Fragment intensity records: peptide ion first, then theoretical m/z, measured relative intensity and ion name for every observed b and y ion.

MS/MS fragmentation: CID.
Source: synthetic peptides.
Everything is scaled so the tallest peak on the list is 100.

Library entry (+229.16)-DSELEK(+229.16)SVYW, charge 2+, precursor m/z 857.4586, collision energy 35
345.197|12 b1 / 368.160|2 y2 / 432.229|4 b2 / 561.272|15 b3 / 580.832|22 b6^2 /
624.348|70 b7^2 / 674.356|96 b4 / 755.414|100 b9^2 / 803.398|22 b5 / 911.519|22 y5 /
1040.561|8 y6 / 1153.646|13 y7 / 1160.656|3 b6 / 1247.688|2 b7 / 1282.688|3 y8 /
1346.757|3 b8 / 1369.720|15 y9

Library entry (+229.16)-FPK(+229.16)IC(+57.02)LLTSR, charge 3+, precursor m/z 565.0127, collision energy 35
175.119|4 y1 / 363.199|2 y3 / 377.239|22 b1 / 416.278|9 b3^2 / 472.820|12 b4^2 /
474.291|2 b2 / 476.283|3 y4 / 552.836|9 b5^2 / 589.367|3 y5 / 609.378|26 b6^2 /
610.373|6 y8^2 / 658.900|100 y9^2 / 665.920|31 b7^2 / 716.444|18 b8^2 / 749.397|5 y6 /
759.960|18 b9^2 / 862.482|2 y7

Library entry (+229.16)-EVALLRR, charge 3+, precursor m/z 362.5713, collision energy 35
166.114|1 y2^2 / 175.119|56 y1 / 222.656|8 y3^2 / 279.198|13 y4^2 / 314.716|20 y5^2 /
331.220|33 y2 / 359.213|4 b1 / 364.250|2 y6^2 / 444.304|16 y3 / 456.297|100 b6^2 /
458.281|49 b2 / 529.318|77 b3 / 557.388|5 y4 / 628.425|2 y5 / 642.402|24 b4 /
727.494|1 y6 / 755.486|9 b5

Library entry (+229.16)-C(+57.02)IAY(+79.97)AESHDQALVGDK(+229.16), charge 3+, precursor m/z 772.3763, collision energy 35
376.276|45 y1 / 390.201|4 b1 / 416.260|1 y6^2 / 491.303|10 y2 / 503.285|5 b2 /
537.803|2 y8^2 / 548.324|87 y3 / 574.322|6 b3 / 606.333|9 y9^2 / 621.265|12 b8^2 /
647.393|61 y4 / 649.849|17 y10^2 / 678.778|41 b9^2 / 714.370|8 y11^2 / 742.808|79 b10^2 /
749.889|4 y12^2 / 760.477|70 y5 / 778.326|59 b11^2 / 817.352|6 b4 / 831.514|19 y6 /
834.868|100 b12^2 / 871.403|7 y13^2 / 884.402|72 b13^2 / 888.389|8 b5 / 906.922|4 y14^2 /
912.913|16 b14^2 / 959.572|14 y7 / 963.464|5 y15^2 / 970.427|30 b15^2 / 1017.431|28 b6 /
1074.599|16 y8 / 1104.463|4 b7 / 1211.658|1 y9 / 1241.522|1 b8 / 1298.690|2 y10 /
1356.549|4 b9

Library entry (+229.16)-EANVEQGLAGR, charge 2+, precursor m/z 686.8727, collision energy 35
232.140|3 y2 / 303.178|5 y3 / 359.213|48 b1 / 416.262|4 y4 / 430.250|18 b2 /
473.283|16 y5 / 544.293|48 b3 / 601.342|75 y6 / 643.361|52 b4 / 730.384|34 y7 /
772.404|100 b5 / 829.453|24 y8 / 900.462|27 b6 / 943.496|35 y9 / 957.484|48 b7 /
1014.533|75 y10 / 1070.568|33 b8 / 1141.605|18 b9 / 1198.627|22 b10

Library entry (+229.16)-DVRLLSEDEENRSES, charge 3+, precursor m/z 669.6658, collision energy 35
300.687|5 b3^2 / 345.197|34 b1 / 357.229|1 b4^2 / 413.771|3 b5^2 / 444.266|3 b2 /
457.287|4 b6^2 / 478.226|2 y4 / 483.194|1 y8^2 / 521.808|14 b7^2 / 547.715|1 y9^2 /
579.322|52 b8^2 / 591.231|4 y10^2 / 592.269|24 y5 / 600.367|1 b3 / 643.843|12 b9^2 /
647.773|5 y11^2 / 704.315|2 y12^2 / 708.364|29 b10^2 / 721.311|8 y6 / 765.386|14 b11^2 /
782.366|2 y13^2 / 826.535|3 b5 / 831.900|100 y14^2 / 843.436|2 b12^2 / 850.354|27 y7 /
886.952|1 b13^2 / 965.381|7 y8 / 1094.423|2 y9 / 1181.455|5 y10 / 1294.539|1 y11 /
1407.623|2 y12

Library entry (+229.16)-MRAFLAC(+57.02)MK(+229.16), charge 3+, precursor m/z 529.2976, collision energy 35
259.160|9 b2^2 / 294.678|4 b3^2 / 334.177|9 y3^2 / 361.211|2 b1 / 368.212|13 b4^2 /
369.696|2 y4^2 / 376.276|53 y1 / 424.754|20 b5^2 / 426.238|4 y5^2 / 460.273|26 b6^2 /
499.772|6 y6^2 / 507.316|100 y2 / 517.312|8 b2 / 540.288|18 b7^2 / 588.349|3 b3 /
605.808|13 b8^2 / 613.341|4 y8^2 / 667.347|50 y3 / 735.417|4 b4 / 738.384|29 y4 /
848.501|6 b5 / 851.468|5 y5 / 919.539|8 b6 / 998.536|2 y6 / 1069.574|2 y7 /
1079.569|2 b7 / 1210.610|3 b8

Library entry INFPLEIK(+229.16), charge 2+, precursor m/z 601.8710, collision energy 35
228.134|100 b2 / 376.276|86 y1 / 472.255|29 b4 / 488.307|14 y6^2 / 489.360|29 y2 /
585.340|14 b5 / 714.382|14 b6 / 731.486|29 y4

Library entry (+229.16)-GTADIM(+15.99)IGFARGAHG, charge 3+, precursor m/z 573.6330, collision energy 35
213.098|5 y2 / 358.185|5 y7^2 / 386.696|16 y8^2 / 388.239|11 b2 / 443.238|21 y9^2 /
459.276|16 b3 / 497.258|11 y5 / 516.756|37 y10^2 / 687.387|53 b5 / 689.871|11 b11^2 /
715.363|26 y7 / 716.854|5 y14^2 / 718.382|11 b12^2 / 753.900|100 b13^2 / 772.385|63 y8 /
834.423|32 b6 / 885.469|32 y9

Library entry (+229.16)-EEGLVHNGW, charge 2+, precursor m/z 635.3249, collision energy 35
205.097|5 y1 / 262.119|1 y2 / 359.213|8 b1 / 376.162|5 y3 / 391.701|1 y7^2 /
447.748|39 b6^2 / 456.222|12 y8^2 / 488.255|7 b2 / 504.769|66 b7^2 / 513.220|22 y4 /
533.280|100 b8^2 / 545.277|6 b3 / 612.289|35 y5 / 658.361|23 b4 / 725.373|2 y6 /
757.429|75 b5 / 782.394|7 y7 / 894.488|26 b6 / 911.437|4 y8 / 1065.553|6 b8

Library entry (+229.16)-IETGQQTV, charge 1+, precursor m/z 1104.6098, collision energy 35
343.254|8 b1 / 472.297|31 b2 / 573.345|21 b3 / 630.366|16 b4 / 633.320|1 y6 /
758.425|58 b5 / 762.363|4 y7 / 886.483|100 b6 / 987.531|71 b7

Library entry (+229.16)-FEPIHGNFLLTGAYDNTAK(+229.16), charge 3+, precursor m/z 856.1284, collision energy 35
376.276|19 y1 / 377.239|5 b1 / 427.242|4 b5^2 / 447.313|15 y2 / 455.753|3 b6^2 /
506.281|9 b2 / 512.774|22 b7^2 / 548.361|11 y3 / 585.304|5 y9^2 / 586.309|67 b8^2 /
603.334|2 b3 / 642.851|88 b9^2 / 662.403|26 y4 / 698.388|5 y11^2 / 699.393|99 b10^2 /
716.418|14 b4 / 749.916|43 b11^2 / 771.922|1 y12^2 / 777.430|40 y5 / 778.427|43 b12^2 /
813.946|100 b13^2 / 828.943|6 y13^2 / 895.477|36 b14^2 / 910.498|2 b6 / 925.984|6 y15^2 /
940.494|43 y6 / 952.991|38 b15^2 / 982.526|1 y16^2 / 1010.012|24 b16^2 / 1011.531|20 y7 /
1024.541|3 b7 / 1031.052|5 y17^2 / 1060.536|19 b17^2 / 1068.552|50 y8 / 1096.055|23 b18^2 /
1169.600|36 y9 / 1171.610|6 b8 / 1282.684|15 y10 / 1284.694|6 b9 / 1395.768|4 y11 /
1397.778|5 b10 / 1542.837|1 y12 / 1555.847|3 b12